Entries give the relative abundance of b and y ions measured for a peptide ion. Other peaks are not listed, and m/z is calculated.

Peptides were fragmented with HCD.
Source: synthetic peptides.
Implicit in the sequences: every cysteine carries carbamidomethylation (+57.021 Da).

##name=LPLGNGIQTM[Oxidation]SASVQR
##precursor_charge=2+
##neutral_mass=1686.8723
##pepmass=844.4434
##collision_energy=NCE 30
Ion m/z	Relative	annotation
175.1190	110	y1
211.1441	460	b2
303.1775	100	y2
324.2282	70	b3
489.2780	130	y4
495.2926	90	b5
552.3140	130	b6
560.3151	70	y5
647.3471	90	y6
665.3981	90	b7
787.9014	999	y15++
895.4302	330	y8
1023.4888	589	y9
1136.5729	100	y10
1193.5942	250	y11
1307.6372	220	y12
1364.6587	280	y13
1477.7428	80	y14
$$$$

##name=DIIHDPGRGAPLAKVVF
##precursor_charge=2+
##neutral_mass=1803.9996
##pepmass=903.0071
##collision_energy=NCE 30
Ion m/z	Relative	annotation
166.0863	30	y1
229.1183	160	b2
342.2024	40	b3
451.2789	20	y9++
479.2613	150	b4
492.3181	70	y4
516.7647	30	b10++
563.3552	30	y5
565.2911	20	b11++
594.2882	500	b5
606.3666	30	y12++
621.8331	160	b12++
657.3517	270	b13++
721.3992	999	b14++
732.4095	40	y14++
770.9333	999	b15++
773.4920	50	y7
788.9515	40	y15++
820.4676	639	b16++
845.4936	40	y16++
1032.5221	140	b10
1211.7260	360	y12
1242.6589	60	b12
1313.6960	130	b13
1326.7528	50	y13
1441.7910	40	b14
1463.8118	30	y14
$$$$

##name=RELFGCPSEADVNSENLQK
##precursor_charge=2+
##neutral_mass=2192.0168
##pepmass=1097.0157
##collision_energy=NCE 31
Ion m/z	Relative	annotation
147.1128	130	y1
275.1714	310	y2
286.1510	90	b2
388.2554	250	y3
399.2350	110	b3
502.2984	330	y4
538.7451	20	b9++
546.3035	220	b4
574.2637	40	b10++
603.3250	120	b5
631.3409	100	y5
631.7772	180	b11++
667.3151	30	y12++
681.3113	100	b12++
715.8416	20	y13++
718.3730	180	y6
738.3328	60	b13++
763.3556	769	b6
781.8488	150	b14++
832.4159	220	y7
846.3701	50	b15++
860.4083	40	b7
903.3916	70	b16++
931.4843	220	y8
947.4404	140	b8
959.9336	260	b17++
1023.9629	30	b18++
1046.5112	80	y9
1076.4829	380	b9
1117.5483	100	y10
1147.5200	260	b10
1262.5470	999	b11
1333.6230	40	y12
1361.6155	410	b12
1430.6758	140	y13
1475.6583	320	b13
1562.6904	120	b14
1647.7279	50	y15
1691.7330	260	b15
1794.7963	20	y16
1805.7759	190	b16
1918.8600	170	b17
$$$$

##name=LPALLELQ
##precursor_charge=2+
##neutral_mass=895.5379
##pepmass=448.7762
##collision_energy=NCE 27
Ion m/z	Relative	annotation
147.0764	999	y1
211.1441	40	b2
260.1605	250	y2
282.1812	210	b3
389.2031	40	y3
395.2653	250	b4
508.3493	130	b5
637.3920	769	b6
750.4760	130	b7
$$$$

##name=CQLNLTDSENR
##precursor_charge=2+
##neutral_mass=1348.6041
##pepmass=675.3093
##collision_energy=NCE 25
Ion m/z	Relative	annotation
175.1190	50	y1
289.0965	959	b2
289.1619	90	y2
402.1806	490	b3
418.2045	60	y3
505.2365	250	y4
516.2235	230	b4
531.2647	20	y9++
620.2634	340	y5
629.3076	280	b5
721.3111	939	y6
730.3552	30	b6
834.3952	470	y7
845.3822	20	b7
932.4142	30	b8
948.4381	949	y8
1061.5222	999	y9
$$$$

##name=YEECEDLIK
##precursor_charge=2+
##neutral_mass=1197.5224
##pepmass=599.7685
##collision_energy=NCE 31
Ion m/z	Relative	annotation
147.1128	270	y1
260.1969	150	y2
293.1132	579	b2
373.2809	140	y3
389.1942	50	y6++
422.1558	60	b3
488.3079	140	y4
617.3505	150	y5
777.3811	360	y6
826.2560	40	b6
906.4237	999	y7
939.3400	10	b7
1035.4663	400	y8
$$$$

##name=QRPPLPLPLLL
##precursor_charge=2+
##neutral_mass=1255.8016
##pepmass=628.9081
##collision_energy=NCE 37
Ion m/z	Relative	annotation
132.1019	30	y1
245.1860	220	y2
285.1670	110	b2
296.6819	50	b5++
345.2083	270	b6++
401.7503	200	b7++
450.2767	509	b8++
455.3228	150	y4
506.8188	40	b9++
592.3566	350	b5
665.4596	10	y6
689.4093	120	b6
802.4934	999	b7
972.6492	30	y9
1012.6302	360	b9
1125.7142	30	b10
$$$$

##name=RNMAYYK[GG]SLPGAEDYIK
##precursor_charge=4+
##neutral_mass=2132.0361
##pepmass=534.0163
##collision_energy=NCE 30
Ion m/z	Relative	annotation
147.1128	280	y1
237.1181	40	b4++
260.1969	90	y2
271.1513	290	b2
402.1918	380	b3
423.2602	130	y3
446.7242	999	y8++
473.2289	739	b4
521.2504	50	b7++
538.2871	220	y4
564.7664	80	b8++
621.3084	60	b9++
636.2922	619	b5
667.3297	220	y5
667.8512	140	y11++
698.3455	60	b11++
738.3668	150	y6
749.3828	130	y12++
795.3883	529	y7
799.3556	410	b6
892.4411	679	y8
1005.5251	50	y9
1041.4934	40	b7
1092.5571	130	y10
$$$$

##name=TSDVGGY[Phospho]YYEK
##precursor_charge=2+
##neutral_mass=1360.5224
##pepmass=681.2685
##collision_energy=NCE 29
Ion m/z	Relative	annotation
147.1128	30	y1
189.0870	110	b2
276.1554	30	y2
304.1139	430	b3
403.1823	40	b4
439.2187	50	y3
460.2038	10	b5
480.1810	30	y7++
529.7151	40	y8++
602.2820	40	y4
845.3117	30	y5
902.3332	170	y6
959.3546	999	y7
1058.4231	200	y8
1173.4500	210	y9
1260.4821	30	y10
$$$$

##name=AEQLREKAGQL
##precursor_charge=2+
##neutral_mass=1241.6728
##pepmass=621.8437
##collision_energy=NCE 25
Ion m/z	Relative	annotation
201.0870	246	b2
260.1605	130	y2
317.1819	203	y3
329.1456	290	b3
388.2191	319	y4
463.7563	261	b8++
521.8038	796	y9++
556.2964	999	b10++
586.3251	203	y10++
598.3307	159	b5
727.3734	116	b6
855.4683	782	b7
926.5054	507	b8
983.5269	348	b9
1042.6003	116	y9
$$$$

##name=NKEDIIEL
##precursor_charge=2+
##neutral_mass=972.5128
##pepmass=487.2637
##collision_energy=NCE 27
Ion m/z	Relative	annotation
132.1019	579	y1
261.1445	210	y2
300.6530	12	b5++
357.1951	25	b6++
372.1878	49	b3
374.2286	37	y3
421.7163	37	b7++
487.2147	136	b4
600.2988	999	b5
713.3828	925	b6
842.4254	493	b7
859.4771	12	y7
$$$$

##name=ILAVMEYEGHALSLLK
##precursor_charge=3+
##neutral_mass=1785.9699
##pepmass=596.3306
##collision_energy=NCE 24
Ion m/z	Relative	annotation
147.1128	20	y1
227.1754	210	b2
260.1969	20	y2
298.2125	80	b3
397.2809	20	b4
460.3130	20	y4
565.8138	30	y10++
630.3351	50	y11++
644.4341	10	y6
695.8554	300	y12++
745.3896	180	y13++
780.9081	999	y14++
837.4502	160	y15++
967.5571	30	y9
1130.6205	30	y10
1259.6631	10	y11
$$$$

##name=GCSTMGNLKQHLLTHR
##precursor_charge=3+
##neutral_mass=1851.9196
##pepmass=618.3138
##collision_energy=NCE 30
Ion m/z	Relative	annotation
175.1190	120	y1
218.0594	230	b2
305.0914	40	b3
312.1779	20	y2
388.7299	40	y6++
413.2256	100	y3
516.8067	70	y8++
526.3096	150	y4
573.3488	60	y9++
607.7739	10	b11++
630.3702	50	y10++
639.3937	110	y5
658.8809	450	y11++
664.3159	20	b12++
724.4012	390	y12++
774.9250	440	y13++
776.4526	140	y6
818.4410	999	y14++
904.5112	170	y7
1032.6061	60	y8
$$$$